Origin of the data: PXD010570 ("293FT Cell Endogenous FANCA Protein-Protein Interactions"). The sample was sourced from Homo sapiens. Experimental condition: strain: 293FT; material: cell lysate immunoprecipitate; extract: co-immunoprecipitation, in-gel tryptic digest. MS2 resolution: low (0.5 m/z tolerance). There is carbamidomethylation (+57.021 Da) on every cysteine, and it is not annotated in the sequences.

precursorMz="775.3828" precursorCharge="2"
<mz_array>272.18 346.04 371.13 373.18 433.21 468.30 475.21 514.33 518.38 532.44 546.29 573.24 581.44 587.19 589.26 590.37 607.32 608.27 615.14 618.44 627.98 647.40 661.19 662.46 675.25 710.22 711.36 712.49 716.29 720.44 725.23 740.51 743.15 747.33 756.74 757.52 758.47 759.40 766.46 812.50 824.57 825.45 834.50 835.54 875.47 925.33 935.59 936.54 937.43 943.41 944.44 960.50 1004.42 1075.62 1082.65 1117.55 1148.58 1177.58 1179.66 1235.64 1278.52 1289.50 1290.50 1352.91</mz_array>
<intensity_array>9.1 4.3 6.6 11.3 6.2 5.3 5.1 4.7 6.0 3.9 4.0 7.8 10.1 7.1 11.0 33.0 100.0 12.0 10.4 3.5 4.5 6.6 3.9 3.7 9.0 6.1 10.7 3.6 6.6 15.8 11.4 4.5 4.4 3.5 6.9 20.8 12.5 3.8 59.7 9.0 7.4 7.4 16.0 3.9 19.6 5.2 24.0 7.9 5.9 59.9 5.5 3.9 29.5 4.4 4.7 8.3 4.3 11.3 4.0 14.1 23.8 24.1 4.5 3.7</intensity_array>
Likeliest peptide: (-17.03)-CINPFTNLPHTPR (prob. 99%)
Mods: ammonia loss on the N-terminus; Elemental formula: C69H104N20O19S; Monoisotopic mass: 1548.7507 Da; Error: +0.2 ppm; Cleavages seen: 9 of 12; Protein's organism: Homo sapiens; Observed mass: 1548.751 Da
Marked peaks: 607.32 y5; 943.41 b8; 766.46 parent-18^2+; 590.37 y10^2+; 935.59 y8; 1278.52 b11; 834.50 y7; 720.44 y6; 608.27 y5 isotope; 1177.58 b10; 373.18 y3; 589.26 b10^2+ or y5-18; 615.14 b5; 581.44 y10-18^2+; 272.18 y2; 936.54 y8 isotope; 587.19 a5; 647.40 y11^2+; 371.13 b3; 716.29 b6; 944.44 b8 isotope; 925.33 b8-18; 1082.65 y9; 1179.66 y10; 835.54 y7 isotope